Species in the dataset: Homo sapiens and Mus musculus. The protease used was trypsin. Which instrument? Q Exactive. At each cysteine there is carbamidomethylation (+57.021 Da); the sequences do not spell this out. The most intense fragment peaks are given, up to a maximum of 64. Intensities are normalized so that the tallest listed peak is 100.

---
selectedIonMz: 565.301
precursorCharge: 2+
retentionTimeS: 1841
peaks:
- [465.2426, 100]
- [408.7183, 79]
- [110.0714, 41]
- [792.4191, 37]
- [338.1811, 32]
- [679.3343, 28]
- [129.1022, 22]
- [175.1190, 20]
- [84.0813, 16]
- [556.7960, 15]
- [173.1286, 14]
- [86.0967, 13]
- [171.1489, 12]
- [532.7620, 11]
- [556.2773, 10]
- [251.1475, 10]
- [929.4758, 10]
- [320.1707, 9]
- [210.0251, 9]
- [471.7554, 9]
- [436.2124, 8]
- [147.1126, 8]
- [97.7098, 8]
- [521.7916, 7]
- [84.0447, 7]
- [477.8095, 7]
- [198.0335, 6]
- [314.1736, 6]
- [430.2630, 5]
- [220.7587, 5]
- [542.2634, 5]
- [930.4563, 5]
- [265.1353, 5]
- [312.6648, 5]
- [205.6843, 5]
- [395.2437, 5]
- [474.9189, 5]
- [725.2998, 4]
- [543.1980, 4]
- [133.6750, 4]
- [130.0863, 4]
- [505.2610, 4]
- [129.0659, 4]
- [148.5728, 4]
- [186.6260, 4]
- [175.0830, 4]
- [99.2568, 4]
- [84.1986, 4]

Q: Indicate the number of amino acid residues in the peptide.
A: 10 residues in total.

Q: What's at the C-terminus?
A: Arginine, i.e. R.

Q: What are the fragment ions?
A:
ion	m/z
y1 +R	175.1190
y4 +SSS	436.2124
y6 +DK	679.3343
y7 +L	792.4191
y8 +H	929.4758
y8(2+)	465.2426
b3 +SLH	338.1811
b3-H2O	320.1707
a2	173.1286
LH internal	251.1475
imm(K-NH3)	84.0813
imm(L/I)	86.0967
imm(H)	110.0714

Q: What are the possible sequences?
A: SLHLDKSSSR
P(correct): 0.99

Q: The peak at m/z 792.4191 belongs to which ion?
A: m/z 792.4191: y7, the last 7 residues (LDKSSSR), charge 1+.